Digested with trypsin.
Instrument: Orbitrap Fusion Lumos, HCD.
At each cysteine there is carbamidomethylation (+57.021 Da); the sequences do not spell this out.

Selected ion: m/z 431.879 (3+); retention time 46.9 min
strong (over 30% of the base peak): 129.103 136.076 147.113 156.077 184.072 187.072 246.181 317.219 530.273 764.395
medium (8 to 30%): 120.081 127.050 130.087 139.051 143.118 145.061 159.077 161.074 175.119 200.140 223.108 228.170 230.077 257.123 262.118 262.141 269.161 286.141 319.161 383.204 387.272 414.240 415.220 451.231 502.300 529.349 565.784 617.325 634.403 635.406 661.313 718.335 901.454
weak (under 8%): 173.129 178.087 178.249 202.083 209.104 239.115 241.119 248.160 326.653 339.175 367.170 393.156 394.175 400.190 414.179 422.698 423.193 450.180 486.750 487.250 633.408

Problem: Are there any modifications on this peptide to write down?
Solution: Nope.

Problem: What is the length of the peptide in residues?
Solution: A total of 11 residues.

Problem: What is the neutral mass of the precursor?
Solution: 1292.615 Da = 3 × (m/z − 1.00728).

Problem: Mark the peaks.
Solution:
m/z 175.119: y1
m/z 387.272: y3
m/z 502.300: y4
m/z 617.325: y5
m/z 764.395: y6
m/z 901.454: y7
m/z 451.231: y7^2
m/z 486.750: y8^2
m/z 565.784: y10^2
m/z 223.108: a2
m/z 120.081: imm. F
m/z 136.076: imm. Y
m/z 487.250: y8^2 isotope

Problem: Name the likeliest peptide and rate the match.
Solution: YSAAHFDDLVR
Probability correct: 99%